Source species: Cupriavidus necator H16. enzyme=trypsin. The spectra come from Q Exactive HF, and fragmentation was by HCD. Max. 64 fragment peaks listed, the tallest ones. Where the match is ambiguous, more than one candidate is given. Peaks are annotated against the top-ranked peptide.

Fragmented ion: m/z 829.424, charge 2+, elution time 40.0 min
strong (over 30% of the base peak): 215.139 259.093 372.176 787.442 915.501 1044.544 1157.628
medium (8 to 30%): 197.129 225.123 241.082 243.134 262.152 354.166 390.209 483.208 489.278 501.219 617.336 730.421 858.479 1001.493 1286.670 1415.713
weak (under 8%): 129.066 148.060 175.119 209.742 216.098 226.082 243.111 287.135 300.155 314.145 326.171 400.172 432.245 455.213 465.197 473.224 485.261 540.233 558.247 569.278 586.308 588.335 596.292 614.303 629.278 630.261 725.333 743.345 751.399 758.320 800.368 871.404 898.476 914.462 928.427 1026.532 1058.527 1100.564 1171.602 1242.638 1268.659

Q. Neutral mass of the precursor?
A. 1656.833 Da. Working: subtract the proton mass 1.00728 from the m/z, then multiply by 2.

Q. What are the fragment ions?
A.
ion	m/z
y1	175.119
y2	262.152
y3	390.209
y4	489.278
y5	617.336
y6	730.421
y7	787.442
y8	858.479
y9	915.501
y10	1044.544
y11	1157.628
y12	1286.670
y13	1415.713
b2	243.134
b3	372.176
b4	501.219
b5	614.303
b6	743.345
b7	800.368
b8	871.404
b9	928.427
y9-NH3	898.476
y10-H2O	1026.532
b2-H2O	225.123
b3-H2O	354.166
b4-H2O	483.208
b5-H2O	596.292
b6-H2O	725.333
a2	215.139
a4	473.224
a5	586.308
int GA	129.066
int EE-H2O	241.082
int EE	259.093
int LEG	300.155
int IEEL	485.261

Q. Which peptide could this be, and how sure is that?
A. {"EIEELEGAGLQVQSR": "99%"}
Another precursor seems to contribute: TNAEAAVSYYGVGIDK [z=2] - b2 216.098, b3 287.135, y4 432.245, y6 588.335, y7 751.399, y8 914.462, y9 1001.493, y10 1100.564, y11 1171.602, y12 1242.638